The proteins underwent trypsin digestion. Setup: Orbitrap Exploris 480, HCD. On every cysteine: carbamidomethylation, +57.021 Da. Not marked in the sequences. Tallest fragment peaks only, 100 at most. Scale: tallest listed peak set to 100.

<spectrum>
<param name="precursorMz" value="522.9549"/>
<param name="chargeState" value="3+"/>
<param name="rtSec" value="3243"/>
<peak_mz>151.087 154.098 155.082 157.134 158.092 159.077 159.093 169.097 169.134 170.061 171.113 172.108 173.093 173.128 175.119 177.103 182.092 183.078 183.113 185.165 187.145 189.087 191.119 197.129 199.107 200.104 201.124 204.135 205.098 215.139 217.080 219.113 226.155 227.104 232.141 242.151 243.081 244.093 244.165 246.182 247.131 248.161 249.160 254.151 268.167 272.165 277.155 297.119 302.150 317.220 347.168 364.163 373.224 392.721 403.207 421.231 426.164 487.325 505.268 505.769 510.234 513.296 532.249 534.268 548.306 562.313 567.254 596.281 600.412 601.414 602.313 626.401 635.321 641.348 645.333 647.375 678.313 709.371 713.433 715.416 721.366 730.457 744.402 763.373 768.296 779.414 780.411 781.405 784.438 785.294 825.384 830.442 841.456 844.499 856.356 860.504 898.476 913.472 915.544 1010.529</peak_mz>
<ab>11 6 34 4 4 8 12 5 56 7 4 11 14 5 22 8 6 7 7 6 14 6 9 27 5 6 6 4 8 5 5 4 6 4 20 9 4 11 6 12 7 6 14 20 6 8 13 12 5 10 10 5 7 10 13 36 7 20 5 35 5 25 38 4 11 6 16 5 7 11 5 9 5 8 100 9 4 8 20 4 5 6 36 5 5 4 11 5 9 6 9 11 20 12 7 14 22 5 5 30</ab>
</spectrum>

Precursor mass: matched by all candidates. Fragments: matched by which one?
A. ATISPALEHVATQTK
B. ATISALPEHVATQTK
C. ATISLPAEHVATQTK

Choice B, ATISALPEHVATQTK. Matched ions (b and y): 8 for A, 11 for B and 8 for C.

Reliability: 0.99
Ion assignments: {"y2": 248.161, "y5": 548.306, "y6": 647.375, "y7": 784.438, "y7^2": 392.721, "y8": 913.472, "y9": 1010.529, "y9^2": 505.769, "y10^2": 562.313, "y12^2": 641.348, "b2": 173.093, "b2-H2O": 155.082, "b3-H2O": 268.167}